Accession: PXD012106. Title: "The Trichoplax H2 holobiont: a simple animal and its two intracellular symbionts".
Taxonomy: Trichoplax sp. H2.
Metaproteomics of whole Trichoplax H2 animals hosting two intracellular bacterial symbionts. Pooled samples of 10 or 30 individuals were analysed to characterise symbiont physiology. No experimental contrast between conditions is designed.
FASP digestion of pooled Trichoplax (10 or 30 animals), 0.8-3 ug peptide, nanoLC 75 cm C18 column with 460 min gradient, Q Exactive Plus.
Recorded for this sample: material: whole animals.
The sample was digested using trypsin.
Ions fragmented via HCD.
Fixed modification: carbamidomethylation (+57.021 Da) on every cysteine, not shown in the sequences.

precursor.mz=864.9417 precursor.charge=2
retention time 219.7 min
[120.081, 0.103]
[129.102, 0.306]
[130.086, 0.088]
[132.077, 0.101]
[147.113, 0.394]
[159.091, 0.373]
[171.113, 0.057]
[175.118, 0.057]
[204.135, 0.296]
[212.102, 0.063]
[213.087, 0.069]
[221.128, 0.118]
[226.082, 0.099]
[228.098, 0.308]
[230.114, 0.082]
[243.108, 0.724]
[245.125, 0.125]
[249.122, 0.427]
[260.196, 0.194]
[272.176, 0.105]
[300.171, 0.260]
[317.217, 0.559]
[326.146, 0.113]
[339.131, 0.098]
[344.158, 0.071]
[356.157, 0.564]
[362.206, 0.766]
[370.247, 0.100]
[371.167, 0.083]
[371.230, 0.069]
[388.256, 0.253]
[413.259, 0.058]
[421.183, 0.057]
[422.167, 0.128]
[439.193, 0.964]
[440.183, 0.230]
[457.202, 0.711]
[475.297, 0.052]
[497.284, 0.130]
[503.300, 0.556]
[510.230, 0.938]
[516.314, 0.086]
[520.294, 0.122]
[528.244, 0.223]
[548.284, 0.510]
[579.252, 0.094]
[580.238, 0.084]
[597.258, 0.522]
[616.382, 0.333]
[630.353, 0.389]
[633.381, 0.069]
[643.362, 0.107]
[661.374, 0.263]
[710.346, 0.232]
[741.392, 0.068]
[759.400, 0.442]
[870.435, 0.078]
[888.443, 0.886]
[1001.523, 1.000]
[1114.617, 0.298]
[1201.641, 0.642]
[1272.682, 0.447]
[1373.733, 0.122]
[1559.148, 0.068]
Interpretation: (+42.01)-ANQTASLIEENQQLK [confident, 99%]
PTMs: acetylation on the N-terminus
Monoisotopic mass: 1727.8690 Da
Matched intensity: 66%
Bonds covered: 13 of 14
Measured neutral mass: 1727.869 Da
Order not fixed by the main ion series: A1-N2
Fragment matches: 147.11 y1; 260.20 y2; 388.26 y3; 516.31 y4; 630.35 y5; 759.40 y6; 888.44 y7; 1001.52 y8; 1114.62 y9; 1201.64 y10; 1272.68 y11; 1373.73 y12; 228.10 b2; 356.16 b3; 457.20 b4; 528.24 b5; 129.10 y1-H2O; 130.09 y1-NH3; 370.25 y3-H2O; 371.23 y3-NH3; 741.39 y6-H2O; 870.44 y7-H2O; 339.13 b3-NH3; 439.19 b4-H2O; 440.18 b4-NH3; 510.23 b5-H2O; 597.26 b6-H2O; 710.35 b7-H2O; 212.10 int QT-H2O; 230.11 int QT; 243.11 int NQ; 326.15 int NQT-H2O; 344.16 int NQT; 371.17 int NQQ